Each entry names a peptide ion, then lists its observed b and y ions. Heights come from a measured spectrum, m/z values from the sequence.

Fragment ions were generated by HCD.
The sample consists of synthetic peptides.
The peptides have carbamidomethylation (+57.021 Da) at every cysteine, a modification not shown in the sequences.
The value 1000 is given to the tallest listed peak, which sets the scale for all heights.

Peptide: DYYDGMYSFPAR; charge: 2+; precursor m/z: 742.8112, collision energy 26
175.12	78 [y1]
246.16	31 [y2]
279.10	676 [b2]
343.21	543 [y3]
442.16	130 [b3]
490.28	281 [y4]
557.19	64 [b4]
577.31	624 [y5]
603.77	154 [y10++]
614.21	101 [b5]
740.37	1000 [y6]
745.25	110 [b6]
871.41	254 [y7]
908.31	36 [b7]
928.43	733 [y8]
995.35	18 [b8]
1043.46	952 [y9]
1142.41	12 [b9]
1206.52	550 [y10]

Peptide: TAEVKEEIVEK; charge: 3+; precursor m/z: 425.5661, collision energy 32
147.11	815 [y1]
173.09	1000 [b2]
188.12	15 [y3++]
276.16	602 [y2]
302.13	121 [b3]
373.70	10 [y6++]
375.22	447 [y3]
394.20	13 [b7++]
401.20	30 [b4]
437.75	591 [y7++]
487.28	418 [y8++]
488.31	255 [y4]
500.27	152 [b9++]
529.30	20 [b5]
551.80	108 [y9++]
587.32	371 [y10++]
617.35	257 [y5]
658.34	29 [b6]
746.39	681 [y6]
787.38	65 [b7]
874.49	425 [y7]
900.47	27 [b8]
973.56	103 [y8]

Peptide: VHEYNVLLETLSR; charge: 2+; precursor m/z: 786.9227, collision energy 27
175.12	33 [y1]
237.13	1000 [b2]
262.15	35 [y2]
366.18	576 [b3]
375.24	31 [y3]
476.28	120 [y4]
529.24	108 [b4]
605.33	145 [y5]
643.28	112 [b5]
718.41	213 [y6]
737.39	865 [y12++]
742.35	232 [b6]
831.49	409 [y7]
855.44	89 [b7]
930.56	125 [y8]
968.52	50 [b8]
1044.60	261 [y9]
1097.56	38 [b9]
1198.61	11 [b10]
1207.67	466 [y10]
1336.71	859 [y11]
1398.73	5 [b12]
1473.77	5 [y12]

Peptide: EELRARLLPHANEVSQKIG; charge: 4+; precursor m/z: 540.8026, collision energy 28
189.12	256 [y2]
266.66	19 [y5++]
317.22	102 [y3]
378.21	19 [b6++]
405.90	389 [b10+++]
429.58	180 [b11+++]
437.74	23 [y8++]
467.60	460 [b12+++]
473.25	20 [y9++]
491.30	91 [b8++]
510.61	1000 [b13+++]
532.31	446 [y5]
539.82	200 [b9++]
543.63	413 [b14+++]
572.64	336 [b15+++]
608.35	626 [b10++]
615.33	137 [b16+++]
631.38	144 [y6]
643.87	151 [b11++]
658.03	142 [b17+++]
700.89	56 [b12++]
760.42	66 [y7]
765.41	351 [b13++]
814.95	236 [b14++]
858.46	223 [b15++]
874.46	78 [y8]
922.49	303 [b16++]
945.50	29 [y9]